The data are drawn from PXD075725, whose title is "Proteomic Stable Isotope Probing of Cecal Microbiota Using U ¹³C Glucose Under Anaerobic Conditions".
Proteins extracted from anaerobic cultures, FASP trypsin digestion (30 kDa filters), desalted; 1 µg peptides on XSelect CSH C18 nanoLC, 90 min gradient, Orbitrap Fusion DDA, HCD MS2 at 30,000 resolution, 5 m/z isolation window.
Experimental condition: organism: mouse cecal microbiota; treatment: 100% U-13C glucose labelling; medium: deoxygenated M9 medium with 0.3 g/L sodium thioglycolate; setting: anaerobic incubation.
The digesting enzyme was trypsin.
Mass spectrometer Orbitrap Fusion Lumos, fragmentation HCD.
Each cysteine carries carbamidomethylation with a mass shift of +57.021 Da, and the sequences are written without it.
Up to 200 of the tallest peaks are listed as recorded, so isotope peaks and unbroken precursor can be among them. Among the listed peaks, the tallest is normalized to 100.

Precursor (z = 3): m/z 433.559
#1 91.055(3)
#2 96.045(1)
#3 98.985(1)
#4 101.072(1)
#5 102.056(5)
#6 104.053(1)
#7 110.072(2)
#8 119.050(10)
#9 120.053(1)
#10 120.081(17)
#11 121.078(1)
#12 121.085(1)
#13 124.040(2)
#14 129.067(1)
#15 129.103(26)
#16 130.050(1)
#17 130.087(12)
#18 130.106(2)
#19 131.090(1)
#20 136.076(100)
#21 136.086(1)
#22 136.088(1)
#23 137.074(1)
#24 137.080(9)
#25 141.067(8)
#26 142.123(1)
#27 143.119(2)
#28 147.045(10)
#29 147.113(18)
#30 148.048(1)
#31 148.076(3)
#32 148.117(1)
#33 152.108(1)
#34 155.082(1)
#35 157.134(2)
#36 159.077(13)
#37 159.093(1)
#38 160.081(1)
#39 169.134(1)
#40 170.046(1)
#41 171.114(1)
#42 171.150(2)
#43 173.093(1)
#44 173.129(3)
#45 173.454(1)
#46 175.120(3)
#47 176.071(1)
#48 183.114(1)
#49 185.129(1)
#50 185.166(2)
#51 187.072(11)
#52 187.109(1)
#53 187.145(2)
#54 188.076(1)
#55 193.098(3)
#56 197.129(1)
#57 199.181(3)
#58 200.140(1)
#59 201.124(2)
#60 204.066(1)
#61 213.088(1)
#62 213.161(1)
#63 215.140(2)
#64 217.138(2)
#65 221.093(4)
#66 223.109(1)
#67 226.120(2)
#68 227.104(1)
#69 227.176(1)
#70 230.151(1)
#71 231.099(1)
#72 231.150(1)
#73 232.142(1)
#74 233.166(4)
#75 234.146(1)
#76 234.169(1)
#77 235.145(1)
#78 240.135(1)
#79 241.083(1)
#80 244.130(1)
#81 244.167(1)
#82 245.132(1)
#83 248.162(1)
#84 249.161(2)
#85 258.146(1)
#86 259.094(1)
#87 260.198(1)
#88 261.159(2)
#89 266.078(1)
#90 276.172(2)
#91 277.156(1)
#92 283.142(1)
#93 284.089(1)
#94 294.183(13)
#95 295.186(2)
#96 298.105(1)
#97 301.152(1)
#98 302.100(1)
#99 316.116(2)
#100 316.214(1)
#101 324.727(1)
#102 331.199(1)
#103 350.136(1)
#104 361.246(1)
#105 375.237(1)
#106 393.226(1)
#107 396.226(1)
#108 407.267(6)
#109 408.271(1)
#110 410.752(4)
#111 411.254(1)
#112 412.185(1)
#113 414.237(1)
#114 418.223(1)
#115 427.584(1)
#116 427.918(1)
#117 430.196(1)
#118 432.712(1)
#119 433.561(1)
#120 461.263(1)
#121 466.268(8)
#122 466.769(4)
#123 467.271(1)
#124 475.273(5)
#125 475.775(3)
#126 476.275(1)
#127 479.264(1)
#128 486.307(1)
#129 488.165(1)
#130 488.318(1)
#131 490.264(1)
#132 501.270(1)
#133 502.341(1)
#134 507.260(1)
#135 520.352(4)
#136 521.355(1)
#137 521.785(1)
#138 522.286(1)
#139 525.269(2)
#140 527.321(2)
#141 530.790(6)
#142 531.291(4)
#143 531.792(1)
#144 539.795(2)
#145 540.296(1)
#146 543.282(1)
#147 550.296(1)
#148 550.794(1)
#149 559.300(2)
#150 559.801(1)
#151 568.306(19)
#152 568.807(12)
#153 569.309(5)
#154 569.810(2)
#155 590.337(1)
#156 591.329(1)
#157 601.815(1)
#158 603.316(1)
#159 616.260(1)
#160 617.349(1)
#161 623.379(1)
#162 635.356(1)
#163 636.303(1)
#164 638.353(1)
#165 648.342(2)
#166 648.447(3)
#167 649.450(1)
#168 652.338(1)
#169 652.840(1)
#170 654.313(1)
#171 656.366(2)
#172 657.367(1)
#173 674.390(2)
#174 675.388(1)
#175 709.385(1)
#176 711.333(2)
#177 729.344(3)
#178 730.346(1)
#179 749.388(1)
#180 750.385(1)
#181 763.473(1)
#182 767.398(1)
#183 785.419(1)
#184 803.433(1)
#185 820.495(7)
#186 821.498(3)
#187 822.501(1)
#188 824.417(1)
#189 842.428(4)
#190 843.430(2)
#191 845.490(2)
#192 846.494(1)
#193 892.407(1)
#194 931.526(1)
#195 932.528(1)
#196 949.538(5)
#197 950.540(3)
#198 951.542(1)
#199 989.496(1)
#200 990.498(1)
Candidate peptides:
* YGEEGDKLLFK, probability 0.99
Modified residues: none; Calculated monoisotopic mass: 1297.6554 Da; Share of listed intensity explained: 69%; Bonds covered: 10 of 10; Order not fixed by the main ion series: none
What each peak is: 147.11: y1, 294.18: y2, 407.27: y3, 520.35: y4, 648.45: y5, 324.73: y5^2, 763.47: y6, 820.50: y7, 410.75: y7^2, 949.54: y8, 475.27: y8^2, 539.80: y9^2, 568.31: y10^2, 221.09: b2, 350.14: b3, 892.41: b8, 129.10: y1-H2O, 130.09: y1-NH3, 276.17: y2-H2O, 277.16: y2-NH3, 502.34: y4-H2O, 316.21: y5-NH3^2, 931.53: y8-H2O, 466.27: y8-H2O^2, 530.79: y9-H2O^2, 559.30: y10-H2O^2, 193.10: a2, 433.56: precursor^3, 159.08: int GE-CO, 187.07: int GE, 199.18: int LL-CO, 227.18: int LL, 231.10: int EE-CO, 233.17: int LF-CO, 241.08: int EE-H2O, 244.13: int DK, 259.09: int EE, 261.16: int LF, 284.09: int EGD-H2O, 298.11: int GEE-H2O, 301.15: int GDK, 302.10: int EGD, 316.12: int GEE, 414.24: int GDKL, 430.20: int EGDK, 102.06: imm E, 120.08: imm F, 136.08: imm Y, 121.09: imm F M+1, 130.11: y1-H2O M+1, 131.09: y1-NH3 M+1, 148.12: y1 M+1, 160.08: int GE-CO M+1, 188.08: int GE M+1, 234.17: int LF-CO M+1, 295.19: y2 M+1, 408.27: y3 M+1, 411.25: y7^2 M+1, 466.77: y8-H2O^2 M+1, 467.27: y8-H2O^2 M+2, 475.78: y8^2 M+1, 476.28: y8^2 M+2, 521.36: y4 M+1, 531.29: y9-H2O^2 M+1, 531.79: y9-H2O^2 M+2, 540.30: y9^2 M+1, 559.80: y10-H2O^2 M+1, 568.81: y10^2 M+1, 569.31: y10^2 M+2, 569.81: y10^2 M+3, 649.45: y5 M+1, 821.50: y7 M+1, 822.50: y7 M+2, 932.53: y8-H2O M+1, 950.54: y8 M+1, 951.54: y8 M+2